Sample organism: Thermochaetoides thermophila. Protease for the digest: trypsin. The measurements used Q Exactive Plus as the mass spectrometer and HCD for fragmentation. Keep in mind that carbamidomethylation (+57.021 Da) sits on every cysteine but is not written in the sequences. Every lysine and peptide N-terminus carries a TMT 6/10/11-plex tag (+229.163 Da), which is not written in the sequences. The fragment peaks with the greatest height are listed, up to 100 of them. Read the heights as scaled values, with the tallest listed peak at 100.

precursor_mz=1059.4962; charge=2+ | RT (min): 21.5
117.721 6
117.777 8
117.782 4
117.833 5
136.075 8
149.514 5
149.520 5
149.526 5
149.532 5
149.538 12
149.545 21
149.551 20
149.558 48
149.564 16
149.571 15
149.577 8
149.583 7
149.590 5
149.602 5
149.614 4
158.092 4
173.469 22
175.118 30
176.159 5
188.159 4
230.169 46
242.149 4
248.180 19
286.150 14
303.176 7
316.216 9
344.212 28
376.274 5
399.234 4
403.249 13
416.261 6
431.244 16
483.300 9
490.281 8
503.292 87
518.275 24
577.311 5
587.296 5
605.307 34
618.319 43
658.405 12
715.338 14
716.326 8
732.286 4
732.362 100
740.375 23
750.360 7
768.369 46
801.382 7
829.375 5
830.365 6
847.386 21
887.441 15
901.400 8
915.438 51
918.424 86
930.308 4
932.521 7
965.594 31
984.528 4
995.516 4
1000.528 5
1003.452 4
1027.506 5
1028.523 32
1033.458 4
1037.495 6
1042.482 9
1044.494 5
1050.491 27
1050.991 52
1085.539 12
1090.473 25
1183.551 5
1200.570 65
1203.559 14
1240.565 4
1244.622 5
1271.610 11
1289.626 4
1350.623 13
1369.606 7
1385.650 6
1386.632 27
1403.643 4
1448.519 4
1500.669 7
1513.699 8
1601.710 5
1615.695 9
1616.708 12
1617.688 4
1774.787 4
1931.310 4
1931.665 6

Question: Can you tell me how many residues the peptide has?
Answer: 17 amino acid residues.

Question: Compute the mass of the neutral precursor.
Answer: 2116.978 Da, found by subtracting 1.00728 from the m/z and multiplying the difference by 2.

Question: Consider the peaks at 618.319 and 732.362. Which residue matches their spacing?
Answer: A gap of 114.043 fits asparagine (N), residue mass 114.043.

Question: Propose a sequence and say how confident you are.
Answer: NSSSYFLGDAN(deam)NDSLQR - highly likely; alternatively NSSSYFLGDANN(deam)DSLQR - less likely
The peaks do not settle the modification site.

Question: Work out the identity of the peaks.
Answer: y1 +R (175.118), y2 +Q (303.176), y3 +L (416.261), y4 +S (503.292), y5 +D (618.319), y6 +N (732.362), y7 +N(deam) (847.386), y8 +A (918.424), y9 +D (1033.458), y10 +G (1090.473), y11 +L (1203.559), y12 +F (1350.623), y13 +Y (1513.699), y16 +SSS (1774.787), b1 +N (344.212), b2 +S (431.244), b3 +S (518.275), b4 +S (605.307), b5 +Y (768.369), b6 +F (915.438), b7 +L (1028.523), b8 +G (1085.539), b9 +D (1200.570), b10 +A (1271.610), b11 +N(deam) (1386.632), b12 +N (1500.669), b13 +D (1615.695), y1-17 (158.092), y2-17 (286.150), y3-17 (399.234), y6-17 (715.338), y7-18 (829.375), y7-17 (830.365), y8-17 (901.400), b4-18 (587.296), b5-18 (750.360), b9-17 (1183.551), b11-17 (1369.606), a1 (316.216), a2 (403.249), a3 (490.281), a4 (577.311), a5 (740.375), a6 (887.441), a7 (1000.528), p-18^2 (1050.491), p-17^2 (1050.991), internal LQ (242.149), Y immonium (136.075), intact tag (230.169), b13 isotope (1616.708)

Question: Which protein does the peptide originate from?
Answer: threonine--tRNA ligase (CTHT_0048800, G0SB41, Chaetomium thermophilum), residues 272 to 288.

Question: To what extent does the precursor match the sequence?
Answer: The calculated m/z equals 1059.5005; accordingly, the error equals -4.1 ppm.

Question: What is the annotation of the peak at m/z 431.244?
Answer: At m/z 431.244 the ion is b2, which denotes the first 2 residues (NS), charge 1+.

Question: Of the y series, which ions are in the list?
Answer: y1, y2, y3, y4, y5, y6, y7, y8, y9, y10, y11, y12, y13 and y16.